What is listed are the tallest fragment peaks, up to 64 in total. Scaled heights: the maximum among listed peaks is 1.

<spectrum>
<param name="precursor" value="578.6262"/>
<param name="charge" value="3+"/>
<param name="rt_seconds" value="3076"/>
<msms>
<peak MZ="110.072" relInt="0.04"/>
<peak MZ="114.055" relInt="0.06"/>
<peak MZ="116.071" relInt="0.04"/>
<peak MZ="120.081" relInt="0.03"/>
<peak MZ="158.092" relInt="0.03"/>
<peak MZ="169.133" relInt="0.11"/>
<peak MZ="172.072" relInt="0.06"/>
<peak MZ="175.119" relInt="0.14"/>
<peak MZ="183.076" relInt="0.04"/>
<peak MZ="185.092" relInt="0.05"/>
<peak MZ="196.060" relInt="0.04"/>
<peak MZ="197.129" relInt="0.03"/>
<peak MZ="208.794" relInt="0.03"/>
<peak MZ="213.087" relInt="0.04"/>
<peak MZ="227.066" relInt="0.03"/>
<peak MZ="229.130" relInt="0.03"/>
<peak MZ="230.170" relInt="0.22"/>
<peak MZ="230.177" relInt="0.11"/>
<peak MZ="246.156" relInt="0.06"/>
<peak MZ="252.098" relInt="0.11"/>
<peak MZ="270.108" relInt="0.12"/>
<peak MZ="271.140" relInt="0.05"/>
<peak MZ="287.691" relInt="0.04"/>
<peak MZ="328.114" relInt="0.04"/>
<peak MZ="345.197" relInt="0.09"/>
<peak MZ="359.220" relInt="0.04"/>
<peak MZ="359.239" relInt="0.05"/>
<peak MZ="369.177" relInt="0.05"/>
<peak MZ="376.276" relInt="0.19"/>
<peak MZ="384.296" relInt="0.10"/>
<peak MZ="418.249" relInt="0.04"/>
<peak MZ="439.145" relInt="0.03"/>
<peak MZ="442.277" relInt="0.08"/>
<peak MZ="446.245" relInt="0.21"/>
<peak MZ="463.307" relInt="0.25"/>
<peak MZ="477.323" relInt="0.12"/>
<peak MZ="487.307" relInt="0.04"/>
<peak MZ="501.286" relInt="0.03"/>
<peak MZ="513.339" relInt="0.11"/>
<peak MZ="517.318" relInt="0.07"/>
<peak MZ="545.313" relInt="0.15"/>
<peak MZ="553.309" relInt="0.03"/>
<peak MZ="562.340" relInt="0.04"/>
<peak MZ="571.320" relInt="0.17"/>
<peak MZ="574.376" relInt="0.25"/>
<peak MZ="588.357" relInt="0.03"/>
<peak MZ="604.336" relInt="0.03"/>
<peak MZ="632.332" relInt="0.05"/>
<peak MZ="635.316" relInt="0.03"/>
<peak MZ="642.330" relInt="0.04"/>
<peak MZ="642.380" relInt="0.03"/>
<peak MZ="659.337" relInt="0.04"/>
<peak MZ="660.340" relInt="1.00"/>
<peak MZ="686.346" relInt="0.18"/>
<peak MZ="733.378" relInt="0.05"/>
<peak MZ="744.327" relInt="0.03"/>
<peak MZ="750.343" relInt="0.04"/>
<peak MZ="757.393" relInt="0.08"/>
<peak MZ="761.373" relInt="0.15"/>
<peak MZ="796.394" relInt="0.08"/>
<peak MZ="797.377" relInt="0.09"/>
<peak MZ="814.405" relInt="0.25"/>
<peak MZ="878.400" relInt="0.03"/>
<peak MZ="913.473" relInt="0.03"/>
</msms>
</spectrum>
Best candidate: (tmt)-DTVDPVQDEM(ox)LAR
Conf.: 99%
Other possibilities: none found
Mods: a TMT 6/10/11-plex tag on the N-terminus and oxidation on M10
Monoisotopic mass: 1732.8505 Da
Bond coverage: 11 of 12
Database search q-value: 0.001
Protein: DNA replication licensing factor MCM2 (MCM2, P49736)
Location: 665-677
Organism: Homo sapiens
Order not fixed by the main ion series: E9-M10
Identified fragments: 175.119 (y1), 246.156 (y2), 359.239 (y3), 635.316 (y5), 750.343 (y6), 878.400 (y7), 345.197 (b1), 446.245 (b2), 545.313 (b3), 660.340 (b4), 757.393 (b5), 158.092 (y1-NH3), 229.130 (y2-NH3), 442.277 (y4-CH4SO), 571.320 (y5-CH4SO), 686.346 (y6-CH4SO), 814.405 (y7-CH4SO), 913.473 (y8-CH4SO), 642.330 (b4-H2O), 418.249 (a2), 517.318 (a3), 230.170 (tag ion)

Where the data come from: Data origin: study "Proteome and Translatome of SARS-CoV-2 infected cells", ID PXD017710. Derived from Homo sapiens. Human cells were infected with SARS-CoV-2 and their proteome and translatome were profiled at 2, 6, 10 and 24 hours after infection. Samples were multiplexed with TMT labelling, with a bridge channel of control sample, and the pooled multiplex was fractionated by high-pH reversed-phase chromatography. Recorded for this sample: run type: fraction series; material: cells; fraction: 1. Digest: trypsin. Peptides were fragmented with HCD and the spectra were recorded on Q Exactive HF.